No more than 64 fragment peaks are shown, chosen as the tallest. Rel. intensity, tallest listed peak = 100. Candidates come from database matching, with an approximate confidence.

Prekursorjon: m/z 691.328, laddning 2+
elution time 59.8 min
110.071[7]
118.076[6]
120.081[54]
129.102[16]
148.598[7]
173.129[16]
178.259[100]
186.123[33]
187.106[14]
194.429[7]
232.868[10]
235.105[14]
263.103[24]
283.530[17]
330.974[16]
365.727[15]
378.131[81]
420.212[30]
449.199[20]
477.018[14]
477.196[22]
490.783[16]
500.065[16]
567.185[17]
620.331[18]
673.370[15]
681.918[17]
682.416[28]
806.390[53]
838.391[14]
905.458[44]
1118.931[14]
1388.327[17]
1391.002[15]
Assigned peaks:
378.131: b3
120.081: imm F
806.390: y8
905.458: y9
186.123: GK internal
420.212: y4
263.103: b2
477.196: b4
620.331: y6
235.105: a2
Sequence: FDDVVGETVGKTD (prob. 99%)
Modifications: none
Formula: C59H92N14O24
Share of listed intensity explained: 46%
Bond coverage: 6 of 12
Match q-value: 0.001
Source protein: Microtubule-associated protein 4 (MAP4, P27816)
Location: 34-46
Species: Homo sapiens
Neutral mass: 1380.641 Da

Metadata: The analysed material came from Homo sapiens. Experimental condition: clinical group: acute myeloid leukemia; extract: HLA-bound peptides (immunoprecipitation). Prep note: protease digestion skipped. Which fragmentation method? HCD.